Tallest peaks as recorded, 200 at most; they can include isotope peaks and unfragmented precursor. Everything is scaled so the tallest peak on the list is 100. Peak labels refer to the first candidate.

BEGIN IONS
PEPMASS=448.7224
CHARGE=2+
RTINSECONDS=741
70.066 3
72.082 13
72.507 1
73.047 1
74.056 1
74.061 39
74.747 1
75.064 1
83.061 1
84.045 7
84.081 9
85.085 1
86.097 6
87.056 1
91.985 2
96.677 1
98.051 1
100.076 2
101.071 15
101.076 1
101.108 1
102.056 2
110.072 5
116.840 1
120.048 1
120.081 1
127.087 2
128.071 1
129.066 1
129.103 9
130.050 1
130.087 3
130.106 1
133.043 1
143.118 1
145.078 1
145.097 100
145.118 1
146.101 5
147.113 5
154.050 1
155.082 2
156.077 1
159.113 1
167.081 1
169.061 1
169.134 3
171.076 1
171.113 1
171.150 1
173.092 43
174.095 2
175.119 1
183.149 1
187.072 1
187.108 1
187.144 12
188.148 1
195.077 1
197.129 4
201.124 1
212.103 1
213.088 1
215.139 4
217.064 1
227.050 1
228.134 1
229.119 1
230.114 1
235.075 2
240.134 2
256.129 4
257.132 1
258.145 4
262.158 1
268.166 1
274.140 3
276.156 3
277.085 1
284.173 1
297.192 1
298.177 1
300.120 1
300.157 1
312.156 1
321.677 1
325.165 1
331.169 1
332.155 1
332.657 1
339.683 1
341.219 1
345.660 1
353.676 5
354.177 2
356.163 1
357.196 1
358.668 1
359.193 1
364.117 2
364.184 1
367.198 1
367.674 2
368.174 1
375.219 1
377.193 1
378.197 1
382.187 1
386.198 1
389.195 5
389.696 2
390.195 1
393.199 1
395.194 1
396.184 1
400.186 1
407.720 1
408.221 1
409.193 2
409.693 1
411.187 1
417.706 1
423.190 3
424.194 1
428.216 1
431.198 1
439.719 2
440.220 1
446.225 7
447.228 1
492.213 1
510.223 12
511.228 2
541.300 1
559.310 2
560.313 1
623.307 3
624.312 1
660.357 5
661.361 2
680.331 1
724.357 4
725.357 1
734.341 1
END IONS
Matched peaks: 147.113 -> y(1) +K | 276.156 -> y(2) +E | 423.190 -> y(3) +M[Oxidation] | 510.223 -> y(4) +S | 623.307 -> y(5) +L | 312.156 -> y(5)^2 | 724.357 -> y(6) +T | 173.092 -> b(2) +TA | 274.140 -> b(3) +T | 129.103 -> y(1)-H2O | 130.087 -> y(1)-NH3 | 258.145 -> y(2)-H2O | 359.193 -> y(3)-CH4SO | 446.225 -> y(4)-CH4SO | 492.213 -> y(4)-H2O | 559.310 -> y(5)-CH4SO | 660.357 -> y(6)-CH4SO | 353.676 -> y(6)-H2O^2 | 389.195 -> y(7)-H2O^2 | 155.082 -> b(2)-H2O | 256.129 -> b(3)-H2O | 74.061 -> a(1) | 145.097 -> a(2) | 439.719 -> precursor-H2O^2 | 187.144 -> int(TL-CO) | 197.129 -> int(TL-H2O) | 201.124 -> int(LS) | 215.139 -> int(TL) | 217.064 -> int(SM[Oxidation]-H2O) | 235.075 -> int(SM[Oxidation]) | 277.085 -> int(M[Oxidation]E) | 364.117 -> int(SM[Oxidation]E) | 84.045 -> immonium E-H2O | 84.081 -> immonium K-NH3 | 86.097 -> immonium L/I | 101.108 -> immonium K | 102.056 -> immonium E | 75.064 -> a(1) isotope | 85.085 -> immonium K-NH3 isotope | 130.106 -> y(1)-H2O isotope | 146.101 -> a(2) isotope | 174.095 -> b(2) isotope | 188.148 -> int(TL-CO) isotope | 257.132 -> b(3)-H2O isotope | 354.177 -> y(6)-H2O^2 isotope | 389.696 -> y(7)-H2O^2 isotope | 390.195 -> y(7)-H2O^2 2nd isotope | 424.194 -> y(3) isotope | 440.220 -> precursor-H2O^2 isotope | 447.228 -> y(4)-CH4SO isotope | 511.228 -> y(4) isotope | 560.313 -> y(5)-CH4SO isotope | 624.312 -> y(5) isotope | 661.361 -> y(6)-CH4SO isotope | 725.357 -> y(6) isotope
Matches:
#1 TATLSM[Oxidation]EK 0.99
Modified residues: oxidation on M6; Chemical formula: C36H65N9O15S; Intensity explained: 78%; Bond coverage: 6 of 7; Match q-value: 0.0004; Neutral mass: 895.430 Da; Order not shown by the fragments: T1-A2

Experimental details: Experimental condition: organism: Vibrio anguillarum. The digestion used trypsin. Instrument: Q Exactive, HCD.